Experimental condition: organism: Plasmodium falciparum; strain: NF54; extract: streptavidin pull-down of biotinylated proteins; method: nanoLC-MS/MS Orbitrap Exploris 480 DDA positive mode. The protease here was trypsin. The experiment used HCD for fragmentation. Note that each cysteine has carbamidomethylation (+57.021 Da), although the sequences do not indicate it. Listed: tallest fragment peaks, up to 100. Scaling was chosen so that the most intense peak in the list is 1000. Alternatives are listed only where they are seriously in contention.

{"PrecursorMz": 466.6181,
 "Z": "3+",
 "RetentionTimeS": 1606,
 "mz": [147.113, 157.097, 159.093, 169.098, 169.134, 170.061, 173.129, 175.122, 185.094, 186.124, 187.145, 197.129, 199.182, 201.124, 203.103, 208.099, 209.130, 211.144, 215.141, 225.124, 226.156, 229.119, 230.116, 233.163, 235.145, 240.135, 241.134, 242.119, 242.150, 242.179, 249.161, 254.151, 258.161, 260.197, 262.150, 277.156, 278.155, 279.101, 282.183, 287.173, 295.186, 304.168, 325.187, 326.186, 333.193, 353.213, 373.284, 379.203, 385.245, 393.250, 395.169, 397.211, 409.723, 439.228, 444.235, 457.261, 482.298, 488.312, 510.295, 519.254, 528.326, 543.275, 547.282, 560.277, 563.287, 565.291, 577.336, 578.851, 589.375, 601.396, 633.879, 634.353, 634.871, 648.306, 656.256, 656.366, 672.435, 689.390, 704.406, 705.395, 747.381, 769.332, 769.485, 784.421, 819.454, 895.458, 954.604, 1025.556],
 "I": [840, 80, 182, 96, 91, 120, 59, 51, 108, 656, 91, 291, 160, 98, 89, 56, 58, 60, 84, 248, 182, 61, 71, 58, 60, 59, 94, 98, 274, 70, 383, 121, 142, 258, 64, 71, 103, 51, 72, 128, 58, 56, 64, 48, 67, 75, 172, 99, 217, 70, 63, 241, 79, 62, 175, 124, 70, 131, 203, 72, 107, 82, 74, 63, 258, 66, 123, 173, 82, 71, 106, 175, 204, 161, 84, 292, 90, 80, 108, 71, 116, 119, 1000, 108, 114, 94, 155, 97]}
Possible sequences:
1. IQTTGKPAIDILK [99%]
Modified residues: none | Chemical formula: C63H112N16O19 | Bonds covered: 10 of 12 | Residues whose order the peaks leave open: I1-Q2, G5-K6
Ion assignments:
mz,ion
147.113,y1
187.145,y3²⁺
225.124,b2-NH3
242.150,b2
260.197,y2
282.183,int(PAI)
287.173,int(TGK)
325.187,b3-H2O
373.284,y3
385.245,y7²⁺
397.211,int(PAID)
488.312,y4
510.295,int(PAIDI)
528.326,y10²⁺
578.851,y11²⁺
601.396,y5
633.879,y12-H2O²⁺
672.435,y6
769.485,y7
954.604,y9
1025.556,b10